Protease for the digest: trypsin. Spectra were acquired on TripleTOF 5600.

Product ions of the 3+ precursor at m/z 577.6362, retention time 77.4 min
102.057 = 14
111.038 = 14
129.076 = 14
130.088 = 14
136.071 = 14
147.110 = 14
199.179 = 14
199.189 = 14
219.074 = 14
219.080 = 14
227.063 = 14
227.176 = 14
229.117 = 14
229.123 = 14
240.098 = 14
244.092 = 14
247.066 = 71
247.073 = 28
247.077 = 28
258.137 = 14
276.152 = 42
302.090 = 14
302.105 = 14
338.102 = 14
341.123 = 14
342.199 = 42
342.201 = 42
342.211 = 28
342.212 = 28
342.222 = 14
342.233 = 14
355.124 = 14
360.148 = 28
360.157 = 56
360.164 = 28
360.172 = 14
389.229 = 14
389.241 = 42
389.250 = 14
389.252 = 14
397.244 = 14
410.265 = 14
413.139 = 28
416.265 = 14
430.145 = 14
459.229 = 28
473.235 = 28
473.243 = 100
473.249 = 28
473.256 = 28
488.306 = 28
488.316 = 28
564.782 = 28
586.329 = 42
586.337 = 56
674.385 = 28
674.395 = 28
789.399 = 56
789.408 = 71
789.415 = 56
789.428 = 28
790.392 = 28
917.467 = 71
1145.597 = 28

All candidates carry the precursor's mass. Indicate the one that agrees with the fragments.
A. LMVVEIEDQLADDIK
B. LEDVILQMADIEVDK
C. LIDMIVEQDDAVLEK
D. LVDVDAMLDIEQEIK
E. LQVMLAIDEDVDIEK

C, namely LIDMIVEQDDAVLEK. b and y ions matched to peaks: 3 for A, 2 for B, 11 for C, 2 for D and 3 for E.

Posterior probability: 99%
Peaks accounted for:
473.24 b4
917.47 y8
360.16 internal IDM
789.40 y7
276.15 y2
342.20 b3
389.24 y3
586.33 b5
459.23 y8++
488.31 y4
564.78 y10-NH3++
102.06 immonium E
130.09 y1-NH3
147.11 y1
199.18 a2
227.18 b2